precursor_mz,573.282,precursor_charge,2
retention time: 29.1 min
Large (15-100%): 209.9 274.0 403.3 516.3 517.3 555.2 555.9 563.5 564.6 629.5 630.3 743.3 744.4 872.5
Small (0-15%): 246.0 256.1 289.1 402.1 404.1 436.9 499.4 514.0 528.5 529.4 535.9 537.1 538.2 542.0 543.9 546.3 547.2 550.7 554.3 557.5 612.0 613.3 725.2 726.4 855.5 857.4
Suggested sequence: [+57.0215]-SEQDLLNNR
Confidence: 65%
Precursor neutral mass: 1144.549 Da
Identified fragments:
246.0 a2+
256.1 b2-H2O+
274.0 b2+
289.1 y2+
402.1 b3+
403.3 y3+
404.1 y3+ isotope
436.9 y7++
516.3 y4+
517.3 y4+ isotope
564.6 precursor-H2O++
613.3 b5-NH3+
629.5 y5+
743.3 b6+
744.4 y6+
855.5 y7-NH3+
857.4 b7+
872.5 y7+

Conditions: Sample origin: Homo sapiens. The study maps protein interaction partners of ANKRD55, the product of an autoimmune risk gene. FLAG-tagged ANKRD55 isoform 001 was overexpressed in HEK293 cells and immunoprecipitated from total protein extracts and sucrose-gradient-purified nuclear extracts. The immunoprecipitates were compared with mock immunoprecipitates from untransfected cells in three independent experiments, using spectral counting. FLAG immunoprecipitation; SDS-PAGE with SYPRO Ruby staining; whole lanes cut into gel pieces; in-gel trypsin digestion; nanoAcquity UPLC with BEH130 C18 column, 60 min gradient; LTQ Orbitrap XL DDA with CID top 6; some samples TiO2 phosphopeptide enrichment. Conditions of this sample: strain: HEK293; material: cells; genotype: overexpression of FLAG-ANKRD55 isoform 001; extract: nuclear extract, FLAG immunoprecipitate; method: nanoLC-MS/MS, LTQ Orbitrap XL, DDA CID. Cleavage enzyme: trypsin. Method used for fragmentation: CID. The fragment scans are low resolution (about ±0.5 m/z).